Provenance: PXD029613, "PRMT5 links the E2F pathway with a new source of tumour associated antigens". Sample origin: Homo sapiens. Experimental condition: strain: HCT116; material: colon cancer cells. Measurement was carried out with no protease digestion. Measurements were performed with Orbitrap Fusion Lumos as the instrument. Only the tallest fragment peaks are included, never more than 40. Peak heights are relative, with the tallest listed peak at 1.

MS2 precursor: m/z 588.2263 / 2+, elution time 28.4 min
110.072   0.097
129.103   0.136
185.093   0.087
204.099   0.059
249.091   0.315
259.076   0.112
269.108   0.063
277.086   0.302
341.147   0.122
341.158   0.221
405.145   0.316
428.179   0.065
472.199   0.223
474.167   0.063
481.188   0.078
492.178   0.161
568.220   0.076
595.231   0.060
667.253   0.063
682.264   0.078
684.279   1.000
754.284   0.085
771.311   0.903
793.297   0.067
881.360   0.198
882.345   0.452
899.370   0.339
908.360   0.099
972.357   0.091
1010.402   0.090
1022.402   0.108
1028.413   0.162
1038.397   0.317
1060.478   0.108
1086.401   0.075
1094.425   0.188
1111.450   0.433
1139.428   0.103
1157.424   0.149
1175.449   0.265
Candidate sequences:
* M(ox)EQSPDMHNA: near certain
Chemical formula: C45H70N14O19S2
Calculated mass: 1174.4383 Da
Mass error: -0.2 ppm
Intensity explained: 79%
Bond coverage: 8 of 9
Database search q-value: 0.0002
Order taken from the database: P5-D6
Peak labels:
110.072: imm H
185.093: internal SP
204.099: y2
249.091: a2
259.076: b2-H2O
269.108: internal MH
277.086: b2
341.147: b3-CH4SO
341.158: y3
405.145: b3
428.179: b4-CH4SO
472.199: y4
474.167: b4-H2O
481.188: internal PDMH
492.178: b4
595.231: internal PDMHN
667.253: y6-NH3
684.279: y6
754.284: y7-NH3
771.311: y7
881.360: y8-H2O
882.345: y8-NH3
899.370: y8
908.360: b8-CH4SO
972.357: b8
1010.402: y9-H2O
1022.402: b9-CH4SO
1028.413: y9
1086.401: b9
1175.449: p